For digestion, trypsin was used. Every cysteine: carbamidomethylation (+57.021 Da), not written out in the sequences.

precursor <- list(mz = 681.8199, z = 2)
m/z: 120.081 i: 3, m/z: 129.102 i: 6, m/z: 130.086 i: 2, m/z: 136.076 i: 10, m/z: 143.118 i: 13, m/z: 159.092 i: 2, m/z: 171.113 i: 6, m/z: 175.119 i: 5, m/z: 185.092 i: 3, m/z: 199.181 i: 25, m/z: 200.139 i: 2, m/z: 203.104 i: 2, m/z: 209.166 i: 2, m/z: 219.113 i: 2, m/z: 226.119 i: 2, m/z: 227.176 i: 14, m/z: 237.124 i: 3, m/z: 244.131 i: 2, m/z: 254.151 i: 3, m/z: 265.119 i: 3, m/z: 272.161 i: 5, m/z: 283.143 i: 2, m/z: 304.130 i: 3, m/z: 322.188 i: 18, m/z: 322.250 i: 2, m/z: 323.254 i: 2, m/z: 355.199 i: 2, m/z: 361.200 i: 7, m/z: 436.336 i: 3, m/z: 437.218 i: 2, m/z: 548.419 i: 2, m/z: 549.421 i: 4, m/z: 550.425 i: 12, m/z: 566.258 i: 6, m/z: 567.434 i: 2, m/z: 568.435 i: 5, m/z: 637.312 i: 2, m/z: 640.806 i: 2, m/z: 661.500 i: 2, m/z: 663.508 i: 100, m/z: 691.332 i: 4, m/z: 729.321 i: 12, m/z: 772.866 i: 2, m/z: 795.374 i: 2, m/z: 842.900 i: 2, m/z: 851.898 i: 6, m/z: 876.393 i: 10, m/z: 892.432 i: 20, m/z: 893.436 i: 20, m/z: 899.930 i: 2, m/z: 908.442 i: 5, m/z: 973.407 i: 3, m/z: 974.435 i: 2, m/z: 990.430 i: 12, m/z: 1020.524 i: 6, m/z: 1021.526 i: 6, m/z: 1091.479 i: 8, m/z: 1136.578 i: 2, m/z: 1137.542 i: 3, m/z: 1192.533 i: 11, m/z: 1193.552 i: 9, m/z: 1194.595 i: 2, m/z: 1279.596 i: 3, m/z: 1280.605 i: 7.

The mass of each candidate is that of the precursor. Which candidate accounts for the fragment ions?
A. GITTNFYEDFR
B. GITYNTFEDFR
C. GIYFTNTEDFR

A
Matched b and y ions stand at 11 for A, 8 for B and 6 for C.

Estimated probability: 99%
Ions assigned:
- 120.081: imm(F)
- 136.076: imm(Y)
- 143.118: a2
- 171.113: b2
- 175.119: y1
- 254.151: b3-H2O
- 272.161: b3
- 322.188: y2
- 355.199: b4-H2O
- 437.218: y3
- 566.258: y4
- 729.321: y5
- 876.393: y6
- 973.407: y7-NH3
- 990.430: y7
- 1091.479: y8
- 1192.533: y9